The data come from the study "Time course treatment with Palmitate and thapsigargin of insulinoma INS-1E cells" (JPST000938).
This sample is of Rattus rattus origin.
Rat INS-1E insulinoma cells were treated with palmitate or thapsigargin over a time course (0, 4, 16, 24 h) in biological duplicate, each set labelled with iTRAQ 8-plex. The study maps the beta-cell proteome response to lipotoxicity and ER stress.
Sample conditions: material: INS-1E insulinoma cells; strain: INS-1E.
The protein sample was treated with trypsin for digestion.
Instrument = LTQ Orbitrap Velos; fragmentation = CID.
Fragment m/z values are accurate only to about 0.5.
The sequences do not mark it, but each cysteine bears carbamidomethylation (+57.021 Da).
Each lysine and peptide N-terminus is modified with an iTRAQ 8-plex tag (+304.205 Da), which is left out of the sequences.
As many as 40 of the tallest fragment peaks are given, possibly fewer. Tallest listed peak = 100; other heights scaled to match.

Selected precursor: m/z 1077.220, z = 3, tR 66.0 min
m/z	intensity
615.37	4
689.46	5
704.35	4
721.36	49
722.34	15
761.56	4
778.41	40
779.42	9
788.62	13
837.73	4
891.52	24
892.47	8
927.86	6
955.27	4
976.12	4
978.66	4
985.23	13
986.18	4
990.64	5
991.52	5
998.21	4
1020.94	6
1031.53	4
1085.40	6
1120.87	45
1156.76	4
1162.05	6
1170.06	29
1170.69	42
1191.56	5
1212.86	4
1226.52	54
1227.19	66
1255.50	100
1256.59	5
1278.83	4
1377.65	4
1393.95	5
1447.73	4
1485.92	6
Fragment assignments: 721.36: y6, 778.41: y7 +G, 891.52: y8 +L, 990.64: y9 +V, 1447.73: y14, 1278.83: b10, 1393.95: b11 +D, 985.23: b16(2+), 1085.40: b18(2+) +AE, 1120.87: b19(2+) +A, 1170.06: b20(2+) +V, 1226.52: b21(2+) +L, 1255.50: b22(2+) +G, 704.35: y6-17, 976.12: b16-18(2+), 722.34: y6 iso1, 779.42: y7 iso1, 892.47: y8 iso1
Best match: AAHGVLLQALDEM(ox)LADAEAVLGPPEHNQ
Probability: 90%
Also possible: none in contention
Molecular formula: C133[13C]7H225N38[15N]O46S
Calculated monoisotopic mass: 3228.6392 Da
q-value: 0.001
Protein match: Immunity-related GTPase Q (Irgq, A0ABK0M2S5)
Protein positions: 676-703
Observed mass: 3228.638 Da
Stretches of unproven order: A1-L10, E12-L14, A15-D16, A17-E18, P23-Q28